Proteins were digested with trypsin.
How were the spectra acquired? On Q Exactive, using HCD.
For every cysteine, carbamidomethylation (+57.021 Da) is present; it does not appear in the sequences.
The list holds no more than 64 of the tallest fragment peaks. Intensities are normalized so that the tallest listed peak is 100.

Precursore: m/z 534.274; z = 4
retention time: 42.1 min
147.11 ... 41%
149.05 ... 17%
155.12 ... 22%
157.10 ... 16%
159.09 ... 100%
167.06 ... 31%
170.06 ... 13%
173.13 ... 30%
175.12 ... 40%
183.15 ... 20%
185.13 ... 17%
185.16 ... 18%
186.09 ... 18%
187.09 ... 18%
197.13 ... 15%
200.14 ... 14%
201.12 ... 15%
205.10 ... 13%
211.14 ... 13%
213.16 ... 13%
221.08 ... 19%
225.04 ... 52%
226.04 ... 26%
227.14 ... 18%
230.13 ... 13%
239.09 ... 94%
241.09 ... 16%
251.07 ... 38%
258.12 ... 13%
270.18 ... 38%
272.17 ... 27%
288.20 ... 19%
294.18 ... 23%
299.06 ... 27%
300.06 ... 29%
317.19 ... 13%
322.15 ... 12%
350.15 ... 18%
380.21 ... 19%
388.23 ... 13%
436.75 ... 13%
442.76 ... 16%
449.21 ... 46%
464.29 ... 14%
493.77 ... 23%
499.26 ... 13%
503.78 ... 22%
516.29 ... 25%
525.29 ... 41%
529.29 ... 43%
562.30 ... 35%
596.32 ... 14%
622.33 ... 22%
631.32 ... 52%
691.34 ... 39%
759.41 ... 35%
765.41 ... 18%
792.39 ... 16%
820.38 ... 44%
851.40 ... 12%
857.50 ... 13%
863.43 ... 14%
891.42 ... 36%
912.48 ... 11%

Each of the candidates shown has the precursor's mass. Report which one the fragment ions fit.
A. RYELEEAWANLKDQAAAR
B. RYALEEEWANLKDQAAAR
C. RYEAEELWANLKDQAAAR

Candidate A, RYELEEAWANLKDQAAAR.

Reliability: near certain, 99%
Ions assigned:
* 159.09 = W immonium
* 631.32 = y6
* 449.21 = b3
* 820.38 = b6
* 529.29 = y10(2+)
* 175.12 = y1
* 691.34 = b5
* 891.42 = b7
* 759.41 = y7
* 562.30 = b4
* 516.29 = y5
* 493.77 = y9(2+)
* 622.33 = y11(2+)
* 380.21 = y7(2+)
* 792.39 = a6
* 863.43 = a7
* 388.23 = y4
* 317.19 = y3
* 499.26 = y5-17
* 436.75 = y8(2+)